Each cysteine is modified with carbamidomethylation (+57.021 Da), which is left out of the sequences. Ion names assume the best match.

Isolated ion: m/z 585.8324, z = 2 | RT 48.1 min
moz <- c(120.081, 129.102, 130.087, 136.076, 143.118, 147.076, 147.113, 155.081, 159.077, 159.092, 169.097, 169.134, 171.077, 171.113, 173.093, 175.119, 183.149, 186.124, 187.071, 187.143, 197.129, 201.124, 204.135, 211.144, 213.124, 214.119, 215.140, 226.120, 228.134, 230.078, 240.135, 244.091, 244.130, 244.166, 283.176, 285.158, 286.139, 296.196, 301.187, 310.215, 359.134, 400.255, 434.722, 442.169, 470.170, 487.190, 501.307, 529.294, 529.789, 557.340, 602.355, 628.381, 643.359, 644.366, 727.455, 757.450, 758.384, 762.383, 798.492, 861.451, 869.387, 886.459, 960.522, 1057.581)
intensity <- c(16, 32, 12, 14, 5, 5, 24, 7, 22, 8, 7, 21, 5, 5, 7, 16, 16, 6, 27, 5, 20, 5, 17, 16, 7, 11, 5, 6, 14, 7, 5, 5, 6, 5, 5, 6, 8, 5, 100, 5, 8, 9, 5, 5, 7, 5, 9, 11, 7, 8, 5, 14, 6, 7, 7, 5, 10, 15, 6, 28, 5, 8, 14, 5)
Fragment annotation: 147.11 = y1 +K | 501.31 = y5 | 602.36 = y6 +T | 762.38 = y7 +C | 861.45 = y8 +V | 960.52 = y9 +V | 1057.58 = y10 +P | 529.29 = y10^2 | 211.14 = b2 +LP | 310.22 = b3 +V | 129.10 = y1-H2O | 130.09 = y1-NH3 | 183.15 = a2 | 296.20 = internal PVV
Peptide: LPVVCTPTGVK
Match confidence: 0.98
Mods: only the fixed ones
Formula: C52H91N13O15S
Monoisotopic mass: 1169.6478 Da
Error: +2.1 ppm
Share of listed intensity explained: 27%
Backbone bonds with an ion: 7 of 10
Neutral mass: 1169.650 Da
Order taken from the database: P7-V10

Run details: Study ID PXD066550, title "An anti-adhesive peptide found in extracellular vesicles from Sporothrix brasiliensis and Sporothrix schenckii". The sample is from Sporothrix sp. Proteins were digested with trypsin. Instrument: Orbitrap Exploris 480 (fragmentation by HCD).